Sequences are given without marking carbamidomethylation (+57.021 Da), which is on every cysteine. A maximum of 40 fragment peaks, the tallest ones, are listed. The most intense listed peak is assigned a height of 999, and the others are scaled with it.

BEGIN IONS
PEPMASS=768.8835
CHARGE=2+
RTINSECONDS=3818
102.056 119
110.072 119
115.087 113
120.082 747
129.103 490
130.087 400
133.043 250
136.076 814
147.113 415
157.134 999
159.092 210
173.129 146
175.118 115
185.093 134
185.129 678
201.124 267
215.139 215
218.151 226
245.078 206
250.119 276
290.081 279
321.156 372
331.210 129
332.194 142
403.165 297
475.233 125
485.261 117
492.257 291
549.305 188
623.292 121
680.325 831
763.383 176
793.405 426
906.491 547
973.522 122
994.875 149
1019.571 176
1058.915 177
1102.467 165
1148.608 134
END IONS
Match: EVCELLIGMPYGR
ID confidence: 99%
Formula: C67H109N17O20S2 | Monoisotopic mass: 1535.7476 Da | Intensity explained: 38% | Bonds covered: 8 of 12 | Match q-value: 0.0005 | Neutral mass: 1535.752 Da
Interpreted peaks: 102.06 is a(1); 133.04 is Imm-C(cam); 136.08 is Imm-Y; 175.12 is y(1); 201.12 is a(2); 403.17 is internal CEL; 475.23 is y(4)-17; 492.26 is y(4); 623.29 is y(5); 680.33 is y(6); 793.41 is y(7); 906.49 is y(8); 1019.57 is y(9); 1148.61 is y(10)

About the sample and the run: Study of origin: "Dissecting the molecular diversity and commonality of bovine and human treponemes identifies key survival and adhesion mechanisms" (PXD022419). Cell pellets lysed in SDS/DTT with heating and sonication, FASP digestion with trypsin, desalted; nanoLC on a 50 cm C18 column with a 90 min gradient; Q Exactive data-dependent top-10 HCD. Conditions of this sample: material: cell pellet. Peptides were generated by digestion with trypsin. Spectrometer: Q Exactive.